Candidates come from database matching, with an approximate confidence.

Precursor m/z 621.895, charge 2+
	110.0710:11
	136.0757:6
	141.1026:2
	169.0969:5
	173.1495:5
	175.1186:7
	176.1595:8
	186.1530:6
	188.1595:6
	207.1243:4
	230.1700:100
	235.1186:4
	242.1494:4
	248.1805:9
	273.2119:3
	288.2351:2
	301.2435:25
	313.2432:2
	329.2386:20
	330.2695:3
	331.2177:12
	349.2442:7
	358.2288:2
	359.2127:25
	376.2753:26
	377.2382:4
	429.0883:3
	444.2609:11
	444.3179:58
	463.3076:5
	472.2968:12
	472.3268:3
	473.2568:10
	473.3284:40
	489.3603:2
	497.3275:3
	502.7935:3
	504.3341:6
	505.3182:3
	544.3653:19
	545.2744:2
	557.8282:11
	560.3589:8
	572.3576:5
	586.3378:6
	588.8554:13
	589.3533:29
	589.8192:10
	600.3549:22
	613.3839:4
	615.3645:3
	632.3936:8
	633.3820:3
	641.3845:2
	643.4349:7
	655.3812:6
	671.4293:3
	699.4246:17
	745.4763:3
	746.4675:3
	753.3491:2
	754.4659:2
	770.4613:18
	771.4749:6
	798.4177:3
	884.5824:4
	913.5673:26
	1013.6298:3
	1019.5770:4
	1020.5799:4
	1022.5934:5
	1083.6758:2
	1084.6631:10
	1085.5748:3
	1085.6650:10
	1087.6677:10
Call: (tmt)-ELQVAPK(tmt) (high)
Intensity explained: 41% | Backbone bonds with an ion: 6 of 6 | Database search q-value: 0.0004 | Organism: Rattus norvegicus
Fragment annotation: 376.28 = y1 | 473.33 = y2 | 544.37 = y3 | 643.43 = y4 | 884.58 = y6 | 359.21 = b1 | 472.30 = b2 | 600.35 = b3 | 699.42 = b4 | 770.46 = b5 | 754.47 = y5-NH3 | 331.22 = a1 | 572.36 = a3 | 671.43 = a4 | 613.38 = precursor-NH3(2+) | 230.17 = intact tag

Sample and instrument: The sample originates from Rattus norvegicus. Sample details: strain: INS-1E; material: cell lysate; medium: Krebs-Ringer bicarbonate HEPES buffer; multiplexed conditions: high glucose 16.7 mM and low glucose 2.5 mM at 5, 30 and 60 min. Digestion enzyme: trypsin. The mass spectrometer used for acquisition was LTQ Orbitrap Elite.